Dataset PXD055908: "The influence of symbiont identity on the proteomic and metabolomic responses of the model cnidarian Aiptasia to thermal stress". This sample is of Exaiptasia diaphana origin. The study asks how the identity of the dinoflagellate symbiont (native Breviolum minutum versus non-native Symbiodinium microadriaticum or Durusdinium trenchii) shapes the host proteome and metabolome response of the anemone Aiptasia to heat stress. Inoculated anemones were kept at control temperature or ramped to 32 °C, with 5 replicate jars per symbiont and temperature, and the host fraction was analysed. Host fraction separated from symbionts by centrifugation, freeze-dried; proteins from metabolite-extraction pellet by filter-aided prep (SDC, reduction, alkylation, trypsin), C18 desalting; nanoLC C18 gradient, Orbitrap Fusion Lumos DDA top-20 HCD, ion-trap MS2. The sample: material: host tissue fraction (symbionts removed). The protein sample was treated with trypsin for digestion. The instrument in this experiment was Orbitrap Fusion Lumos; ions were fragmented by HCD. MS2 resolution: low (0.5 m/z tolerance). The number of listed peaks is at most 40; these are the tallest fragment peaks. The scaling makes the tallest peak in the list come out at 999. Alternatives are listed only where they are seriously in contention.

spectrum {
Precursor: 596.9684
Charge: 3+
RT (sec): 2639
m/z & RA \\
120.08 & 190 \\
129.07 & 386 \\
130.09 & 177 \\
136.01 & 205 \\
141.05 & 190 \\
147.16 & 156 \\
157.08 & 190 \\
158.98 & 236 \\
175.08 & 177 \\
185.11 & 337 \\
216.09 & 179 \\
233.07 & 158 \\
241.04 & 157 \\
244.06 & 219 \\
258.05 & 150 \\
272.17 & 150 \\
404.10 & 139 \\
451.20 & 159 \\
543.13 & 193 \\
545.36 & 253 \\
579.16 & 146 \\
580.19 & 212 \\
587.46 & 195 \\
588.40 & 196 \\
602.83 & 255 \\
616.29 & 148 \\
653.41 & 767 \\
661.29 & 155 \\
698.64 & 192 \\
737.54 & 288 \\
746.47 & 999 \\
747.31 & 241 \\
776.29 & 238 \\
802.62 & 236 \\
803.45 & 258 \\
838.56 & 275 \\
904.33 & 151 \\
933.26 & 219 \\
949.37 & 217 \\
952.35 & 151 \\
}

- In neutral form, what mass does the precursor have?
  1787.883 Da; that is (m/z − 1.00728) times 3.

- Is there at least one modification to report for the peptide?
  No reportable modification.

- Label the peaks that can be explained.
  157.08 → a2 or y1-H2O
158.98 → imm(W)
175.08 → y1
185.11 → b2
404.10 → y4
545.36 → y10 2+
602.83 → y11 2+
653.41 → y12 2+
661.29 → y6
746.47 → y13 2+
776.29 → y7
838.56 → y15 2+
904.33 → y8

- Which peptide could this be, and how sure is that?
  {"LAIWTDNAKDQEGATR": 0.99}

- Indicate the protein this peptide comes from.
  Eukaryotic translation initiation factor 4E (A0A913WQ88), residues 166 to 181.

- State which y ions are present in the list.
  y1, y4, y6, y7, y8, y10, y11, y12, y13 and y15.

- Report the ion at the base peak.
  At m/z 746.47 the ion is y13 2+, which denotes the last 13 residues (WTDNAKDQEGATR), charge 2+.